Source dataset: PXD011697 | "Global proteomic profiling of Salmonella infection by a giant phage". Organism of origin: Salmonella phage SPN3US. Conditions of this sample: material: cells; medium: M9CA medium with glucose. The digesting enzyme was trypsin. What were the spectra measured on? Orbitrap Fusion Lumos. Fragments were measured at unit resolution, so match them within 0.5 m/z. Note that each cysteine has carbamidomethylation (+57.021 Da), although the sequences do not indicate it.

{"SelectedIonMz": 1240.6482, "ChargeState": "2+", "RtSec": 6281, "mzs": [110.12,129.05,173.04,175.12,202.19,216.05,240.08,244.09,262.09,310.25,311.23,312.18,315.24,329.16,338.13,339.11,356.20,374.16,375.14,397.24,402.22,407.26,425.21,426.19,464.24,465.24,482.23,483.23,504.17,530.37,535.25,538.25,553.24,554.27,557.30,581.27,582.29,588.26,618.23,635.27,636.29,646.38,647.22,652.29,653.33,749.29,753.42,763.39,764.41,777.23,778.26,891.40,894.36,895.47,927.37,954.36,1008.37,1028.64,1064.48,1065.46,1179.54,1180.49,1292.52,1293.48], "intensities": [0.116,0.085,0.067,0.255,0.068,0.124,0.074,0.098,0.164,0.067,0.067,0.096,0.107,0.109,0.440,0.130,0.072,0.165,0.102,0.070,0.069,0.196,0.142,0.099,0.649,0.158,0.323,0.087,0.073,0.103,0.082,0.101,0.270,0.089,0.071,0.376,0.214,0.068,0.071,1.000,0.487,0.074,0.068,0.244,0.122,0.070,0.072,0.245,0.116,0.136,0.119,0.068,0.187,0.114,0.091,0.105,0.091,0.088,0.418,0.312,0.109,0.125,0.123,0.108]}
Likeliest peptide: (pyro)-ELLSGVATNSAYLDGLMKPYLSR, 0.75
Matched peaks: 175.12 is y1; 262.09 is y2; 375.14 is y3; 538.25 is y4; 635.27 is y5; 763.39 is y6; 894.36 is y7; 1064.48 is y9; 1179.54 is y10; 1292.52 is y11; 1028.64 is y19^2; 338.13 is b3; 425.21 is b4; 482.23 is b5; 581.27 is b6; 652.29 is b7; 753.42 is b8; 954.36 is b10; 244.09 is y2-H2O; 618.23 is y5-NH3; 407.26 is b4-H2O; 464.24 is b5-H2O; 1008.37 is b11-NH3; 310.25 is a3; 397.24 is a4; 553.24 is a6; 465.24 is b5-H2O 13C; 483.23 is b5 13C; 636.29 is y5 13C; 653.33 is b7 13C; 764.41 is y6 13C; 895.47 is y7 13C; 1065.46 is y9 13C; 1293.48 is y11 13C